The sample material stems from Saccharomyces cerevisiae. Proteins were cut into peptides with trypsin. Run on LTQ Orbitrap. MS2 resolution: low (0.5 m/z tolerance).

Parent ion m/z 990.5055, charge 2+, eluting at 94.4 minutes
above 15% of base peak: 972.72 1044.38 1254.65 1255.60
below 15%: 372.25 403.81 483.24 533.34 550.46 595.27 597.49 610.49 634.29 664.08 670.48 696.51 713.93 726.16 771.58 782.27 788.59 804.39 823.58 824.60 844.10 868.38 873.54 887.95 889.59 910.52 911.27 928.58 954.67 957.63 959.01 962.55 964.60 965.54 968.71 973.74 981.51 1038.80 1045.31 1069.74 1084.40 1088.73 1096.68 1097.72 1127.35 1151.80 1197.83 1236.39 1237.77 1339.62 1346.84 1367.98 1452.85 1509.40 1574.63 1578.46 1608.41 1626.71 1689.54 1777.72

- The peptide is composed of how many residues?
  Residue count: 17.

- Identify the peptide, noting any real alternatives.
  IQIEEIPISWHEVDGSK 99%

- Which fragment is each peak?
  634.29 y6, 771.58 y7, 957.63 y8, 1044.38 y9, 1254.65 y11, 1367.98 y12, 726.16 b6, 823.58 b7, 1346.84 b11, 1574.63 b13, 1237.77 y11-NH3, 595.27 b5-H2O, 981.51 parent-H2O 2+, 1045.31 y9 M+1, 1255.60 y11 M+1